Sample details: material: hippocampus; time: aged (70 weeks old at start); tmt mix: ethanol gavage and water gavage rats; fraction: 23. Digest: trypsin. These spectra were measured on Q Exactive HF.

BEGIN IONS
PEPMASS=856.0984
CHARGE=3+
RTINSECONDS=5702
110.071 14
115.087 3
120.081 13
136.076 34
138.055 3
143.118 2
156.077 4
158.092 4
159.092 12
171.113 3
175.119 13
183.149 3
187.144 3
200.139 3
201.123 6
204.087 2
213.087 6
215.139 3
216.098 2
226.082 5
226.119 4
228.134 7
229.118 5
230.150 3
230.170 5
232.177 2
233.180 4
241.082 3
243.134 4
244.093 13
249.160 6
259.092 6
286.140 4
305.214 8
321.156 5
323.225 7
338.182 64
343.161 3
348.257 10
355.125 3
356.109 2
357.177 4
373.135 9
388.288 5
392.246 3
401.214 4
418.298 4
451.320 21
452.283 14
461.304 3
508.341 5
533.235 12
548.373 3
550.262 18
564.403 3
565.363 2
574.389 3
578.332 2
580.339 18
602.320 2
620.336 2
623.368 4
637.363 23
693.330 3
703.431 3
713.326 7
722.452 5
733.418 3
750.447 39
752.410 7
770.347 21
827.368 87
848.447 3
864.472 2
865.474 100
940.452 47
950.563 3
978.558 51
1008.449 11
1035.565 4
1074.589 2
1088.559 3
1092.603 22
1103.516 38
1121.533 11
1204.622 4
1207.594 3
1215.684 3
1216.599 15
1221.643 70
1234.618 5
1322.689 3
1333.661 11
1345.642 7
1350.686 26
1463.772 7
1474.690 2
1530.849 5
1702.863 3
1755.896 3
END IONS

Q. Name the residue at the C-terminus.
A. Arginine [R].

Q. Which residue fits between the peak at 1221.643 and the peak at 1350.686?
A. A gap of 129.043 fits glutamate (E), residue mass 129.043.

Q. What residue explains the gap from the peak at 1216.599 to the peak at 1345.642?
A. The interval measures 129.043 and matches glutamate (E), residue mass 129.043.

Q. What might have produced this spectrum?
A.
  [TMTpro]-FQGLDLNEELYLGGYPDYR, 0.99

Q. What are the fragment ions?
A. F immonium at 120.081, Y immonium at 136.076, internal GL-CO at 143.118, y(1)-NH3 at 158.092, internal GL at 171.113, y(1) at 175.119, internal LN-CO at 200.139, internal LD-CO at 201.123, internal PD at 213.087, internal EL-CO at 215.139, internal NE-CO at 216.098, internal NE-H2O at 226.082, internal LN at 228.134, internal LD at 229.118, internal EE-H2O at 241.082, internal EL at 243.134, internal NE at 244.093, internal EE at 259.092, internal GLD at 286.140, tag ion at 305.214, y(2)-NH3 at 321.156, y(2) at 338.182, internal DLN at 343.161, internal NEE-H2O at 355.125, internal LNE at 357.177, internal NEE at 373.135, b(1) at 452.283, y(4)-NH3 at 533.235, y(4) at 550.262, b(2) at 580.339, b(3)-NH3 at 620.336, b(3) at 637.363, y(5) at 713.326, a(4) at 722.452, b(4)-NH3 at 733.418, b(4) at 750.447, y(6) at 770.347, y(7) at 827.368, b(5)-NH3 at 848.447, b(5) at 865.474, y(8) at 940.452, a(6) at 950.563, b(6) at 978.558, b(7)-H2O at 1074.589, b(7) at 1092.603, y(9) at 1103.516, b(8)-NH3 at 1204.622, y(10) at 1216.599, b(8) at 1221.643, a(9) at 1322.689, b(9)-NH3 at 1333.661, y(11) at 1345.642, b(9) at 1350.686, b(10) at 1463.772, y(12) at 1474.690

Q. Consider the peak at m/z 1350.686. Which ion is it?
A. The ion observed at m/z 1350.686 is b(9). It represents the first 9 residues (FQGLDLNEE), charge 1+.

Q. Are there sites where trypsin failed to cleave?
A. No site was missed.

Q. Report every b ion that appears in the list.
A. b1, b2, b3, b4, b5, b6, b7, b8, b9 and b10.

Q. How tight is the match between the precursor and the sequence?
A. m/z (calc) = 856.0977; error = +0.8 ppm.